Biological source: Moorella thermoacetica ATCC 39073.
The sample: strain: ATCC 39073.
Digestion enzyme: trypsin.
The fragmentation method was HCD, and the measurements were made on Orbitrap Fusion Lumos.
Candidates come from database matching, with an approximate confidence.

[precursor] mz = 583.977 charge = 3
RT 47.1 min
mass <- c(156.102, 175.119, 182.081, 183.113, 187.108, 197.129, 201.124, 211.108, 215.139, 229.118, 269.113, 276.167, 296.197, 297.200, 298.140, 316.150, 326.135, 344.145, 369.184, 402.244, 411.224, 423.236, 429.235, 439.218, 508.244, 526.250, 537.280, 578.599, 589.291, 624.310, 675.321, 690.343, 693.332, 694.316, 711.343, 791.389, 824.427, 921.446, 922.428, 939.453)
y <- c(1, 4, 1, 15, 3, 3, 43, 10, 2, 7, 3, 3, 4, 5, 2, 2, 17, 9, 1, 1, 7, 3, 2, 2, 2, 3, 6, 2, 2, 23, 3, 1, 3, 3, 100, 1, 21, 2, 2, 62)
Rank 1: LQEHIAPGITTGELDR
Confidence: tentative, 55%
Also possible: IQEHIAPGITTGELDR [speculative, 30%]
Neutral mass: 1748.909 Da
Identified fragments under the best match:
  175.119 y1
  508.244 b4
  589.291 y5
  690.343 y6
  791.389 y7
Probable second peptide in the scan: EVDISSNFTR, charge 2, m/z 584.29; its peaks: b2 229.118, y2 276.167, b3 344.145, y3 423.236, y4 537.280, y5 624.310, y6 711.343, y7 824.427, y8 939.453